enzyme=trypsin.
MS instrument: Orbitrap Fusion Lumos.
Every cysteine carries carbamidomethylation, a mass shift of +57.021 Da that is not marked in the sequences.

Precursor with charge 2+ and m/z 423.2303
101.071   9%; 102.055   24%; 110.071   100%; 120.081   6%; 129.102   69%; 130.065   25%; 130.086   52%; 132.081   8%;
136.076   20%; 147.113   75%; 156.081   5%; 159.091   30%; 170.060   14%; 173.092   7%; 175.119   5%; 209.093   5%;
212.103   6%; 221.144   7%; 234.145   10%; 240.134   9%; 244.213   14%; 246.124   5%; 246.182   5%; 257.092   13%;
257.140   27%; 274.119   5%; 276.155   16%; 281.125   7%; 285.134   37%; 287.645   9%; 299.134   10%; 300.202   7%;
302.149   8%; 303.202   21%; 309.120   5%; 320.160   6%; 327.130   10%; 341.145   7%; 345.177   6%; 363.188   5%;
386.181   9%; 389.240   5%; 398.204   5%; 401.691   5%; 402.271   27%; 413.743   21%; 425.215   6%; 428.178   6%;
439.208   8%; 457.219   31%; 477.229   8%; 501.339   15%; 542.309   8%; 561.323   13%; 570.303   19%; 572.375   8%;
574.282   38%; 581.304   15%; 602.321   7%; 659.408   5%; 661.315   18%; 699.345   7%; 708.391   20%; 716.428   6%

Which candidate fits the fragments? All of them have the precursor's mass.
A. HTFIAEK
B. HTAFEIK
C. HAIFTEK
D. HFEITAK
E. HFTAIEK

The answer is E, HFTAIEK. Matched fragment ions of the b and y series: 6 for A, 5 for B, 5 for C, 5 for D and 10 for E.

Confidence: 0.99
Interpreted peaks:
102.06  imm(E)
110.07  imm(H)
120.08  imm(F)
129.10  y1-H2O
130.09  y1-NH3
147.11  y1
173.09  TA internal
257.14  a2
276.16  y2
285.13  b2
302.15  FTA-H2O internal
320.16  FTA internal
386.18  b3
389.24  y3
439.21  b4-H2O
457.22  b4
542.31  a5
561.32  y5
570.30  b5
699.35  b6
708.39  y6
Further peaks fit a co-eluting peptide: QGSAVVGVK, 2+, precursor 422.75. Ions: y2 246.18, y3 303.20, y4 402.27, y5 501.34, y6 572.38, y7 659.41, y8 716.43